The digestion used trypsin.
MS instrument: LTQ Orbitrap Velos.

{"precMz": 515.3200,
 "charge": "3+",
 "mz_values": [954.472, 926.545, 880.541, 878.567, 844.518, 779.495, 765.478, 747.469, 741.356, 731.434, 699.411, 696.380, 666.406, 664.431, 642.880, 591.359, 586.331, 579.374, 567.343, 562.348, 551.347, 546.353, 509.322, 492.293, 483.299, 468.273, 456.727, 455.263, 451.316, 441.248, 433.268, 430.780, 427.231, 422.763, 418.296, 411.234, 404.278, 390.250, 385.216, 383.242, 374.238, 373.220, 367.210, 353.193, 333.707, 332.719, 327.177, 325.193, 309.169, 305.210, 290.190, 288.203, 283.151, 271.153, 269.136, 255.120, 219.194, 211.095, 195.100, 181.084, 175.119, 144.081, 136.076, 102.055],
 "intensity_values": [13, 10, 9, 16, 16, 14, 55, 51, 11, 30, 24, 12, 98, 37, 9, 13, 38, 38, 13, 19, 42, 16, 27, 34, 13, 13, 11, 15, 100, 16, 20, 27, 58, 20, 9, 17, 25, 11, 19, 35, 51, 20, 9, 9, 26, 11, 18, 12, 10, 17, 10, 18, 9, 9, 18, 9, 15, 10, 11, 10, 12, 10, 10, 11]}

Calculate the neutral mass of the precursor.
1542.938 Da. Working: subtract the proton mass 1.00728 from the m/z, then multiply by 3.

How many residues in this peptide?
8 amino acid residues.

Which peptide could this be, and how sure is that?
(+304.21)-VFLTLSQK(+304.21) - strong

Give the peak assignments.
290.190 y2^2+; 305.210 whole tag; 325.193 y3-NH3^2+; 333.707 y3^2+; 390.250 y4^2+; 404.278 b1; 451.316 y1; 509.322 p-H2O^3+; 551.347 b2; 562.348 y2-NH3; 579.374 y2; 664.431 b3; 666.406 y3; 747.469 b4-H2O; 765.478 b4; 779.495 y4; 878.567 b5; 880.541 y5

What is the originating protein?
Uncharacterized protein (PTTT1_LOCUS40914, A0A8J9SBU5), residues 2 to 9.

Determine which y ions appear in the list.
y1, y2, y3, y4 and y5.